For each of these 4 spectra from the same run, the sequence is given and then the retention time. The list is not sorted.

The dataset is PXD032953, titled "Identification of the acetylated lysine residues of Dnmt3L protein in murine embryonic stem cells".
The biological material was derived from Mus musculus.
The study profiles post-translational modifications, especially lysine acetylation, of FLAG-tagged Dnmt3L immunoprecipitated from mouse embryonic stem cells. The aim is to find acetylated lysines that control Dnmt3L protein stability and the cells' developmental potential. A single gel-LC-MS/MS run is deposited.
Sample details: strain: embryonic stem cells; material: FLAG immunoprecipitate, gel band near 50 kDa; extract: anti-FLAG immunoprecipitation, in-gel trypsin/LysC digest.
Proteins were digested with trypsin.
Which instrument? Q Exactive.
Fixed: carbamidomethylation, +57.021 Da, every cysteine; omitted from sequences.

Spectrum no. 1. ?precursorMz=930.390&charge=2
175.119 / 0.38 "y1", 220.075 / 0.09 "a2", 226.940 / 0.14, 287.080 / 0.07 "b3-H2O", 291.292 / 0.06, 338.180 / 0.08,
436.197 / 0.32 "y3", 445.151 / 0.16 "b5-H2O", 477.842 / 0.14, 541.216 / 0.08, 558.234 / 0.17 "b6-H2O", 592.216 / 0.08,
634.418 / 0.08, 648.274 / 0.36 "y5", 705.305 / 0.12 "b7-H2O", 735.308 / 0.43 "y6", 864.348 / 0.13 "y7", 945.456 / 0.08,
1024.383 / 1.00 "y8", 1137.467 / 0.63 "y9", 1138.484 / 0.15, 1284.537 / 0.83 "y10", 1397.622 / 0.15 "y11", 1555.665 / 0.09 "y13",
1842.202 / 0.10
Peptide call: CSGGTLFICESPDCTR
Match confidence: 0.99
Next best: none close
Recorded at 38.6 min

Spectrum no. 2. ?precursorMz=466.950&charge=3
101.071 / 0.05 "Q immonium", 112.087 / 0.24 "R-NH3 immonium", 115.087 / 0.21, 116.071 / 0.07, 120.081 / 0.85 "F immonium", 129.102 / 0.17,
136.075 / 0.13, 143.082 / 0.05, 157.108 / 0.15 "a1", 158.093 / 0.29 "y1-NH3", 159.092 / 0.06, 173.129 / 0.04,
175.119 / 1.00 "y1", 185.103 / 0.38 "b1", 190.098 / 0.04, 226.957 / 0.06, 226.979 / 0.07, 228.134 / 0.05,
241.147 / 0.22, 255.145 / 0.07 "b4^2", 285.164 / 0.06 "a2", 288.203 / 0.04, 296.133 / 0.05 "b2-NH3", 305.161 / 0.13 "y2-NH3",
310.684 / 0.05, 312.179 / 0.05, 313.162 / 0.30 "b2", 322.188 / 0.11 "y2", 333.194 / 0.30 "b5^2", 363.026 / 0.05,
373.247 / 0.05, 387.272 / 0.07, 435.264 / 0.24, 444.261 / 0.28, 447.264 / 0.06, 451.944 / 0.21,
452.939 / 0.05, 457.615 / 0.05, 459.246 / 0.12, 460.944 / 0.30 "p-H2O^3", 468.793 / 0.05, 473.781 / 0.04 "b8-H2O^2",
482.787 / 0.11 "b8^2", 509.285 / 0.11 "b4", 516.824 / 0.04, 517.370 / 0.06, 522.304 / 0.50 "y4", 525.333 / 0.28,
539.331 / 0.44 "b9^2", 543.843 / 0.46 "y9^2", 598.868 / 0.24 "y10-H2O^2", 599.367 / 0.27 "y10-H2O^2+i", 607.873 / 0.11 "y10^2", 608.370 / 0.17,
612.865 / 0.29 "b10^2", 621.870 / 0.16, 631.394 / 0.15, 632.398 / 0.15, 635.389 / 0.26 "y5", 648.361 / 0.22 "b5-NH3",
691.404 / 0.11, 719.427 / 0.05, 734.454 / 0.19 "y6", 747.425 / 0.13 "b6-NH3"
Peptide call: [Formyl]-RQPVRVLSLFR
Match confidence: 0.85
Next best: anything else 0.15
Recorded at 42.4 min

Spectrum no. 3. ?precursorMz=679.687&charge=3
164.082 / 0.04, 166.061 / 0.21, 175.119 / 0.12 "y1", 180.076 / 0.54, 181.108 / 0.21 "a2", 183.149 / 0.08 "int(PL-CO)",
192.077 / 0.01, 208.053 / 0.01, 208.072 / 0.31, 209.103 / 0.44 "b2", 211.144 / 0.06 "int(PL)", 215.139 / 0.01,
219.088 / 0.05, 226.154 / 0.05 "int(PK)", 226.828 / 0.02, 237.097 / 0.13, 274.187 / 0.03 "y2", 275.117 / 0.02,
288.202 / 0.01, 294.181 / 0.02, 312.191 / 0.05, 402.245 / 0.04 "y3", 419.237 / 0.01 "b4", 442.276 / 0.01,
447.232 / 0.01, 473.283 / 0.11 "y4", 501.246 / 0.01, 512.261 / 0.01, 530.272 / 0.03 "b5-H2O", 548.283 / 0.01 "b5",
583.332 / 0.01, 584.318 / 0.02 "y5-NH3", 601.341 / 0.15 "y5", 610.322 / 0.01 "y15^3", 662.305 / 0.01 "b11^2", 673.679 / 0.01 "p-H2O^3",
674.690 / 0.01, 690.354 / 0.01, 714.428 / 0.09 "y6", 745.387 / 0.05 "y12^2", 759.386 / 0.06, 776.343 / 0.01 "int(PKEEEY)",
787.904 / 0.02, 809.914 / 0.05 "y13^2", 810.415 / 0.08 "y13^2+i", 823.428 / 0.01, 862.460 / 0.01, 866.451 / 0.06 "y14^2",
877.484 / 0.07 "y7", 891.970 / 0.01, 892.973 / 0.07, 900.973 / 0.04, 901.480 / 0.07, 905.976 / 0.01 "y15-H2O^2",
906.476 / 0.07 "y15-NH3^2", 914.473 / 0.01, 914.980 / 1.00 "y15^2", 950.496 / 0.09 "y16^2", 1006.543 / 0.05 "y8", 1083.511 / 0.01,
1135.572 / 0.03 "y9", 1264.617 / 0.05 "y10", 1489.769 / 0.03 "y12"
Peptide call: HAPLT[Formyl]PKEEEYLQAQVR
Match confidence: 0.90
Next best: none close
Recorded at 38.3 min

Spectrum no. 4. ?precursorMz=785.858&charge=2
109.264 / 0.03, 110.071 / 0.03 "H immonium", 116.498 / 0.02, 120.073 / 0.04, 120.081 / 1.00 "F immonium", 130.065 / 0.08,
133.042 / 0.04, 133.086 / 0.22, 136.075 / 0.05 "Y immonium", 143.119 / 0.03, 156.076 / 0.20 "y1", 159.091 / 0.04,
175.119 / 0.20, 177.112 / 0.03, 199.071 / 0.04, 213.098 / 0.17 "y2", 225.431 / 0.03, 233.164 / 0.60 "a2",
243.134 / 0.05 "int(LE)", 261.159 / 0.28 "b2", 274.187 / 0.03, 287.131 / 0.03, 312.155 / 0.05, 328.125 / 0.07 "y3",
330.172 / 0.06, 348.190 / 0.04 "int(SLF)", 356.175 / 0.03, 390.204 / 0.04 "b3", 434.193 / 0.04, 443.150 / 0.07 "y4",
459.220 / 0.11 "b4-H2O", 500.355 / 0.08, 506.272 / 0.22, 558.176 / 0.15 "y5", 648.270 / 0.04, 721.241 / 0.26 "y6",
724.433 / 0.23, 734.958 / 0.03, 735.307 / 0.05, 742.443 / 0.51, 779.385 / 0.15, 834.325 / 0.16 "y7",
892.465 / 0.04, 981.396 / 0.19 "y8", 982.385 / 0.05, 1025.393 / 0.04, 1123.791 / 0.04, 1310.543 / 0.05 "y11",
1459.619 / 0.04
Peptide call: FLESLFLYDDDGH
Match confidence: 0.99
Next best: none close
Recorded at 60.1 min